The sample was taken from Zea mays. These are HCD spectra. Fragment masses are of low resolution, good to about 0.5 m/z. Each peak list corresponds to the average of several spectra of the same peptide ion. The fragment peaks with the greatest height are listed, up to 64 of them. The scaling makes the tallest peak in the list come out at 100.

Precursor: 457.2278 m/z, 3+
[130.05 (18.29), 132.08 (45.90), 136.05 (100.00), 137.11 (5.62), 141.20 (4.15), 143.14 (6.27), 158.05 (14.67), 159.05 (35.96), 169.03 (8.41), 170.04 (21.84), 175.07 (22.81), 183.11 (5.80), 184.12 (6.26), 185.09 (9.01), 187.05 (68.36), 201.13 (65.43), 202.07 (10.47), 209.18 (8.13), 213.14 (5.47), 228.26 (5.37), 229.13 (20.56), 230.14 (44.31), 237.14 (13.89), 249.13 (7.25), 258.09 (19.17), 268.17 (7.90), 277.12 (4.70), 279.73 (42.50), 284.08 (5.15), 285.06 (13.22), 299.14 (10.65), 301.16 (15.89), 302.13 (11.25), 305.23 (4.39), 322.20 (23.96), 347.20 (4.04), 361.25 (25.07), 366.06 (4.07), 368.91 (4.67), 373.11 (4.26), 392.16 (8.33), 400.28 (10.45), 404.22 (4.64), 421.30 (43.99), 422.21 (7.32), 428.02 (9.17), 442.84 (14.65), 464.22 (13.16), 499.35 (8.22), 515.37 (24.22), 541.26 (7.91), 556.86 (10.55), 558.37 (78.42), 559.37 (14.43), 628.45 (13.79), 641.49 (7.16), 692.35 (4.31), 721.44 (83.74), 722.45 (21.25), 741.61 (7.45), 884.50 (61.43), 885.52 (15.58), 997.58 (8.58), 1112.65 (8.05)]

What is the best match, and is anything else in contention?
  AWDLYYHVFR (confidence 0.99)

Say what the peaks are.
175.07 is y1; 322.20 is y2; 421.30 is y3; 558.37 is y4; 279.73 is y4++; 721.44 is y5; 361.25 is y5++; 884.50 is y6; 442.84 is y6++; 997.58 is y7; 499.35 is y7++; 1112.65 is y8; 556.86 is y8++; 258.09 is b2; 373.11 is b3; 158.05 is y1-NH3; 305.23 is y2-NH3; 404.22 is y3-NH3; 541.26 is y4-NH3; 230.14 is a2; 136.05 is Imm-Y; 159.05 is Imm-W; 422.21 is y3 isotope; 559.37 is y4 isotope; 722.45 is y5 isotope; 885.52 is y6 isotope

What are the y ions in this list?
y1, y2, y3, y4, y5, y6, y7 and y8.

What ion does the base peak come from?
The peak at m/z 136.05 is the ion Imm-Y, which here means the immonium ion of tyrosine.

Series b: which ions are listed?
b2 and b3.